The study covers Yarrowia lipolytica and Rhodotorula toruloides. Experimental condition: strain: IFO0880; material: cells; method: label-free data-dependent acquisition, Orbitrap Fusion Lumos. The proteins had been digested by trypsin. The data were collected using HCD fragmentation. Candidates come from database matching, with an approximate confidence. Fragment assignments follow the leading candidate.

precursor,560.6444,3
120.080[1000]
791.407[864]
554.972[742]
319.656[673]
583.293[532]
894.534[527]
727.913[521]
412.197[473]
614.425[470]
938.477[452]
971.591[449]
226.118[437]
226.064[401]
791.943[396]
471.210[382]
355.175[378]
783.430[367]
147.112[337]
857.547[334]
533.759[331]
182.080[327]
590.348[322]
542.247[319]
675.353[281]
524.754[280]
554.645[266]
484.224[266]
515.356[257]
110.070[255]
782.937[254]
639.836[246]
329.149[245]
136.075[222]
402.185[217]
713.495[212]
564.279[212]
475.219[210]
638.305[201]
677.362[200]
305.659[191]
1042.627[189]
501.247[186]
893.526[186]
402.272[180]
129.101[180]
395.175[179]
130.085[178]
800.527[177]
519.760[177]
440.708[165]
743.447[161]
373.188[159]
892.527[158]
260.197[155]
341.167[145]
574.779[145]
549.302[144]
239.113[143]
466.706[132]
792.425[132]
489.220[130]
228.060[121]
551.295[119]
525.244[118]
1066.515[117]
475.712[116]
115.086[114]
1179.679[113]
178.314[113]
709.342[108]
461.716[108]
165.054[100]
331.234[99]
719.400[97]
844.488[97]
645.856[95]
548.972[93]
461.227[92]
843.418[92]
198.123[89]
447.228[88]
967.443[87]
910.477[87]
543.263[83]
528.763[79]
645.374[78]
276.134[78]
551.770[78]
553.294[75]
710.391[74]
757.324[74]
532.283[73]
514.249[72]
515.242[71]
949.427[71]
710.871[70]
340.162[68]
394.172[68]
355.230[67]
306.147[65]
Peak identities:
m/z 147.11: y1
m/z 260.20: y2
m/z 331.23: y3
m/z 402.27: y4
m/z 515.36: y5
m/z 614.43: y6
m/z 713.50: y7
m/z 800.53: y8
m/z 857.55: y9
m/z 971.59: y10
m/z 1042.63: y11
m/z 1179.68: y12
m/z 590.35: y12++
m/z 727.91: y14++
m/z 791.94: y15++
m/z 226.12: b2
m/z 373.19: b3
m/z 501.25: b4
m/z 638.31: b5
m/z 319.66: b5++
m/z 709.34: b6
m/z 355.18: b6++
m/z 412.20: b7++
m/z 440.71: b8++
m/z 967.44: b9
m/z 484.22: b9++
m/z 1066.52: b10
m/z 533.76: b10++
m/z 583.29: b11++
m/z 639.84: b12++
m/z 675.35: b13++
m/z 710.87: b14++
m/z 129.10: y1-H2O
m/z 130.09: y1-NH3
m/z 645.37: y13-H2O++
m/z 719.40: y14-NH3++
m/z 782.94: y15-H2O++
m/z 783.43: y15-NH3++
m/z 949.43: b9-H2O
m/z 475.22: b9-H2O++
m/z 475.71: b9-NH3++
m/z 524.75: b10-H2O++
m/z 525.24: b10-NH3++
m/z 574.78: b11-NH3++
m/z 198.12: a2
m/z 554.65: prec-H2O+++
m/z 554.97: prec-NH3+++
m/z 276.13: int(QF)
m/z 110.07: imm H
m/z 120.08: imm F
Proposed sequence: PQFQHANGSVVLAAIK - 99%
Calculated mass: 1678.9155 Da
Intensity explained: 61%
Cleavage: one end was not made by the enzyme